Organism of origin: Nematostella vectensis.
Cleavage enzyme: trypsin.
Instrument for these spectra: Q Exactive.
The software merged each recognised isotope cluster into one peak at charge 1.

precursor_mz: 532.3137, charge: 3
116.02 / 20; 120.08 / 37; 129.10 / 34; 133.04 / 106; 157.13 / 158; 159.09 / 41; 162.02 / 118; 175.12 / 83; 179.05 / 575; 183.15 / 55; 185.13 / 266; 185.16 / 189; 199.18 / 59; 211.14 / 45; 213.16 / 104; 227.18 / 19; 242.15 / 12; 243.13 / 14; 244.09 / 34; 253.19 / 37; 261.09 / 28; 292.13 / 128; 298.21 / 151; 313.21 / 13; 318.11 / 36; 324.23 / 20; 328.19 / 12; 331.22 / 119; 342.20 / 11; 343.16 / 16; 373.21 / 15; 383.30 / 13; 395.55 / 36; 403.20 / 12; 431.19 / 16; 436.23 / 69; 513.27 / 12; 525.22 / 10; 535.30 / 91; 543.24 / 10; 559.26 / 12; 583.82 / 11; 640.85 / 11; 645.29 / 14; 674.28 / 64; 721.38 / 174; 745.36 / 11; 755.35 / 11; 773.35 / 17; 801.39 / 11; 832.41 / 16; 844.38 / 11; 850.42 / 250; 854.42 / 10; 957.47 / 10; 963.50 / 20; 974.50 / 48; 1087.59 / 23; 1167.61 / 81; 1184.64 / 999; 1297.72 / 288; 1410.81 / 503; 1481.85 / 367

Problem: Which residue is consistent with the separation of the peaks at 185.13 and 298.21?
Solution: The separation is 113.08, consistent with leucine or isoleucine (L/I) at residue mass 113.08.

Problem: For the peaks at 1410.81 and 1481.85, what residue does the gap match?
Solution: Measured gap 71.04 versus residue mass 71.04: a match to alanine (A).

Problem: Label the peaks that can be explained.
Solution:
- 157.13: a(2)
- 175.12: y(1)
- 183.15: LP-CO internal
- 185.13: b(2)
- 199.18: LL-CO internal
- 211.14: LP internal
- 227.18: LL internal
- 242.15: LQ internal
- 298.21: b(3)
- 313.21: y(2)-H2O
- 324.23: LLP internal
- 331.22: y(2)
- 583.82: y(10)-H2O++
- 640.85: y(11)-NH3++
- 844.38: y(7)-NH3
- 957.47: y(8)-NH3
- 974.50: y(8)
- 1087.59: y(9)
- 1167.61: y(10)-NH3
- 1184.64: y(10)
- 1297.72: y(11)
- 1410.81: y(12)
- 1481.85: y(13)

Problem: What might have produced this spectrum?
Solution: IALLPLLQAESDRR
ID confidence: secure, 99%
Alternative assignments: none

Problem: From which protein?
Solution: NADH dehydrogenase [ubiquinone] 1 alpha subcomplex subunit 13 (NEMVEDRAFT_v1g108313, A7S864), residues 67 to 80.